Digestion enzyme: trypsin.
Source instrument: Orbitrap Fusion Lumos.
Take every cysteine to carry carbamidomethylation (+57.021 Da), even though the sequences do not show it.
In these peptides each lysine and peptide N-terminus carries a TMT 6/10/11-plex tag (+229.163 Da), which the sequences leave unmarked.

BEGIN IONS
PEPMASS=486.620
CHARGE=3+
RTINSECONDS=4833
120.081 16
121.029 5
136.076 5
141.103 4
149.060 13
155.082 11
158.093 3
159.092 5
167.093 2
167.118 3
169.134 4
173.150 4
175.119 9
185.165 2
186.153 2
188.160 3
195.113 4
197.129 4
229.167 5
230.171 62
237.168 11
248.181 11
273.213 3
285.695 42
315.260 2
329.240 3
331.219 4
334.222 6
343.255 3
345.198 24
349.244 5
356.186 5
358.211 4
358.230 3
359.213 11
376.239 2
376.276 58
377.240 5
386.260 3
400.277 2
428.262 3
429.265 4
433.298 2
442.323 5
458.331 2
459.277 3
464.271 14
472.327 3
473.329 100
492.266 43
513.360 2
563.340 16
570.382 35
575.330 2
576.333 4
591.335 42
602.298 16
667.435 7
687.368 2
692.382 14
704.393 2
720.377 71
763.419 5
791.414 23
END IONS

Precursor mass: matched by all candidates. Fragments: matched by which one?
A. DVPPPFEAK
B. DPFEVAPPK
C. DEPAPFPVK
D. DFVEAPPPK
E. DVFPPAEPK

Choice D (DFVEAPPPK). Matching the b and y ions to the spectrum gives 3 for A, 6 for B, 2 for C, 12 for D and 5 for E.

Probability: 0.99
Ion assignments:
- 120.081: F immonium
- 167.118: internal PP-CO
- 195.113: internal PP
- 230.171: tag ion
- 237.168: y2^2+
- 285.695: y3^2+
- 334.222: y4^2+
- 345.198: b1
- 376.276: y1
- 464.271: a2
- 473.329: y2
- 492.266: b2
- 563.340: a3
- 570.382: y3
- 591.335: b3
- 667.435: y4
- 692.382: a4
- 720.377: b4
- 763.419: a5
- 791.414: b5